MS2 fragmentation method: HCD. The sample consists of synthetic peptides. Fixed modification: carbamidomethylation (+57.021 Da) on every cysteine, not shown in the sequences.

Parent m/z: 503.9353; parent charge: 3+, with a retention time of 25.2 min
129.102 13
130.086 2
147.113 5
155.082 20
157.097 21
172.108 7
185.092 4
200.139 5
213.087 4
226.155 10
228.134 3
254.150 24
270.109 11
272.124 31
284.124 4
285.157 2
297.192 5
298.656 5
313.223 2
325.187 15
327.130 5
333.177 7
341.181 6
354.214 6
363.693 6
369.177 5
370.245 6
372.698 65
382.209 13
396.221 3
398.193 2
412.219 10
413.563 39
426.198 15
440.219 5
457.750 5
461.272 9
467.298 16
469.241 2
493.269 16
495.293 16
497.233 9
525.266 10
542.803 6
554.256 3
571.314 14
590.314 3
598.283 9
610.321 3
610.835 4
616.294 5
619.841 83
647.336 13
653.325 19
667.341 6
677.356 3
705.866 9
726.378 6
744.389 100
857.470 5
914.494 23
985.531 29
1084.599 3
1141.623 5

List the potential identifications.
VGDPGVAGLPGEKGEK
Confidence in the match: very high, 99%

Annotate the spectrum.
a2 (129.102), y1-NH3 (130.086), y1 (147.113), internal PG (155.082), b2 (157.097), internal DP-CO (185.092), internal DP (213.087), internal GVA (228.134), internal PGV (254.150), internal GDP (270.109), b3 (272.124), internal PGE (284.124), internal GVAG (285.157), internal PGVA (325.187), internal GDPG (327.130), y3 (333.177), a4 (341.181), y7-H2O++ (363.693), b4 (369.177), y7++ (372.698), internal PGVAG (382.209), internal PGEK (412.219), y13+++ (413.563), b5 (426.198), y9++ (457.750), y4 (461.272), internal PGEKG (469.241), y10++ (493.269), internal PGVAGL (495.293), b6 (525.266), y11++ (542.803), y12++ (571.314), y5 (590.314), internal PGEKGE (598.283), y13-H2O++ (610.835), y13++ (619.841), y6 (647.336), b8 (653.325), y14++ (677.356), y15++ (705.866), y7-H2O (726.378), y7 (744.389), y8 (857.470), y9 (914.494), y10 (985.531), y11 (1084.599), y12 (1141.623)